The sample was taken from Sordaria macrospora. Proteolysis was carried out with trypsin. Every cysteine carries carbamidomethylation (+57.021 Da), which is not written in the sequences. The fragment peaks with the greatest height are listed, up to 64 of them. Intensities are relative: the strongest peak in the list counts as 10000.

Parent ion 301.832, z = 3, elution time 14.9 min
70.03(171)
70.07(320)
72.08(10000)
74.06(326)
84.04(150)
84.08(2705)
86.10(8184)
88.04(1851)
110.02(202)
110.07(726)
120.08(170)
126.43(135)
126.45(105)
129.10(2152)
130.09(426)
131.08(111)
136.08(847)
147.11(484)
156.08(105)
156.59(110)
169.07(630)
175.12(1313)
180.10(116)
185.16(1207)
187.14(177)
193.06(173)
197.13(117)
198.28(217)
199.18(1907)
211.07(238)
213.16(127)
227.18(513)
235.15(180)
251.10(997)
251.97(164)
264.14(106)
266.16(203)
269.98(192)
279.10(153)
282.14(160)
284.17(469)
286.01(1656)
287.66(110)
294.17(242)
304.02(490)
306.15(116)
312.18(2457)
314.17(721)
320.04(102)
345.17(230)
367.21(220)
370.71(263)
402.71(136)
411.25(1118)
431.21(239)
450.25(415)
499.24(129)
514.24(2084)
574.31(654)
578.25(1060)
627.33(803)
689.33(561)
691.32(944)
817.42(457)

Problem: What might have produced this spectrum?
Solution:
1. VLLM(+15.99)M(+15.99)HK, almost certain, 99%

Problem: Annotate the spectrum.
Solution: 72.08 [Imm-V] | 74.06 [y1^2] | 84.08 [Imm-K-NH3] | 86.10 [Imm-L/I] | 110.07 [Imm-H] | 129.10 [y1-H2O] | 130.09 [y1-NH3] | 147.11 [y1] | 185.16 [a2] | 199.18 [int(LL-CO)] | 213.16 [b2] | 227.18 [int(LL)] | 266.16 [y2-H2O] | 284.17 [y2] | 367.21 [y3-CH4SO] | 370.71 [y6-CH4SO^2] | 402.71 [y6^2] | 431.21 [y3] | 514.24 [y4-CH4SO] | 578.25 [y4] | 627.33 [y5-CH4SO] | 691.32 [y5]

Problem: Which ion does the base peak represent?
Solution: Ion: Imm-V. m/z: 72.08. Corresponds to the immonium ion of valine.

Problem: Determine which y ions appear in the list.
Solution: y1, y2, y3, y4, y5 and y6.

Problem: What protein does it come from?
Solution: Polyketide synthase (SMACR_03130, A0A8S9A1B2), residues 752 to 758 (other genes whose proteins hold it: 1).